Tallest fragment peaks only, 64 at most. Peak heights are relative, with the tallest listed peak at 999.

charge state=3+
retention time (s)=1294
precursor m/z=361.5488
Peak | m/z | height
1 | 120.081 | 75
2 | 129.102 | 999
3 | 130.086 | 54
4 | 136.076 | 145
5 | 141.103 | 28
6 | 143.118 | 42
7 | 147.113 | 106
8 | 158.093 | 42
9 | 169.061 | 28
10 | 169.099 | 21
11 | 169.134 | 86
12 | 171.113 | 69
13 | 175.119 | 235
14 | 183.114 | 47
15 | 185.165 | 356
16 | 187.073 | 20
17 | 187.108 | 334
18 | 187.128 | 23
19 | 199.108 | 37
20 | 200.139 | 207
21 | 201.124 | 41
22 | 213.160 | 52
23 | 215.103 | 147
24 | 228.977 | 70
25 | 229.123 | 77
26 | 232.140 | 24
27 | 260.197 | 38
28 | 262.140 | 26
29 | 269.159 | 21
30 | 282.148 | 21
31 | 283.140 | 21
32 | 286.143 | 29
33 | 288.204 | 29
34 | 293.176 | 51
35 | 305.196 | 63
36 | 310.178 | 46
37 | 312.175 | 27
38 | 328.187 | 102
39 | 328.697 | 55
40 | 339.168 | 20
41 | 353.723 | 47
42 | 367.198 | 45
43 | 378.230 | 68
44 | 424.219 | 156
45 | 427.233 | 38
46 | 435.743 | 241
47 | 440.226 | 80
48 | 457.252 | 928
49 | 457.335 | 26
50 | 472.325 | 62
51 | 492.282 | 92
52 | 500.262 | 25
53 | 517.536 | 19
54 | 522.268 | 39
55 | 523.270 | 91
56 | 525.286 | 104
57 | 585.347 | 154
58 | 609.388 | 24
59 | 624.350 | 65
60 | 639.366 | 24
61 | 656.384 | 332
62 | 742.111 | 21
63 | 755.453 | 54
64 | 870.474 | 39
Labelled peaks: 175.119 y1 +R | 457.252 y4 +PGQ | 585.347 y5 +K | 293.176 y5++ | 656.384 y6 +A | 328.697 y6++ | 755.453 y7 +V | 378.230 y7++ | 870.474 y8 +D | 435.743 y8++ | 492.282 y9++ +L | 213.160 b2 +VL | 328.187 b3 +D | 158.093 y1-NH3 | 440.226 y4-NH3 | 427.233 y8-NH3++ | 310.178 b3-H2O | 185.165 a2 | 143.118 internal-VA-CO | 171.113 internal-VA | 187.108 internal-DV-CO | 200.139 internal-AK | 215.103 internal-DV | 283.140 internal-PGQ
Proposed sequence: VLDVAKPGQR (prob. 99%)
Elemental formula: C47H83N15O14
Monoisotopic mass: 1081.6244 Da
Precursor error: +0.2 ppm
Intensity explained: 57%
Bonds covered: 7 of 9
Measured neutral mass: 1081.625 Da

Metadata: Recorded for this sample: organism: Metallosphaera javensis; material: whole cells; treatment: none (host monoculture). The digesting enzyme was trypsin. Acquisition: HCD on Orbitrap Exploris 480.